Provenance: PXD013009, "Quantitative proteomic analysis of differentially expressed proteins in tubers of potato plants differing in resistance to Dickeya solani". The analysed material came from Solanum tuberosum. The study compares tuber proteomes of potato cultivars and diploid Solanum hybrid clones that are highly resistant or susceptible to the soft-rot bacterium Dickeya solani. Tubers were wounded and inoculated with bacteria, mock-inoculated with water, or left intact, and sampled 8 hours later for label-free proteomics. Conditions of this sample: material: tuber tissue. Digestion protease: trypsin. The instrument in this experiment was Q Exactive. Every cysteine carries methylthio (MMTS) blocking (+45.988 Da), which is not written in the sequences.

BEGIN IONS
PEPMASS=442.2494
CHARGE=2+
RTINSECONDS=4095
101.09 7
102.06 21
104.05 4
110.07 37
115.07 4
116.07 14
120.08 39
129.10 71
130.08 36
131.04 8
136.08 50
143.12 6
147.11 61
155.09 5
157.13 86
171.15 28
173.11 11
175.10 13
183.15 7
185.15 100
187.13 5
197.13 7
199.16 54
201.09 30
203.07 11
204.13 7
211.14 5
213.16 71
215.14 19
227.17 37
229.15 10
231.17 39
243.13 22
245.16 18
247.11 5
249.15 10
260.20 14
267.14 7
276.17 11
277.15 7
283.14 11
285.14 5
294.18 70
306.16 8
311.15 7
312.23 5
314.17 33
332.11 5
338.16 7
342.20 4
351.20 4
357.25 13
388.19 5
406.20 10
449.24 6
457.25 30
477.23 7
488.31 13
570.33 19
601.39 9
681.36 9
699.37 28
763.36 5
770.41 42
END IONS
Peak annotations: 147.11 [y1 +K]; 294.18 [y2 +F]; 457.25 [y3 +Y]; 570.33 [y4 +L]; 699.37 [y5 +E]; 770.41 [y6 +A]; 314.17 [b3 +LAE]; 129.10 [y1-H2O]; 276.17 [y2-H2O]; 681.36 [y5-H2O]; 388.19 [internal ELY-H2O]; 406.20 [internal ELY]; 477.23 [internal AELY]; 102.06 [imm E]; 120.08 [imm F]; 136.08 [imm Y]
Best match: LAELYFK 99%
Formula: C44H66N8O11; Calculated monoisotopic mass: 882.4851 Da; Mass error: -1.0 ppm; Explained intensity: 38%; Cleavages seen: 6 of 6; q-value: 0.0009; Measured neutral mass: 882.484 Da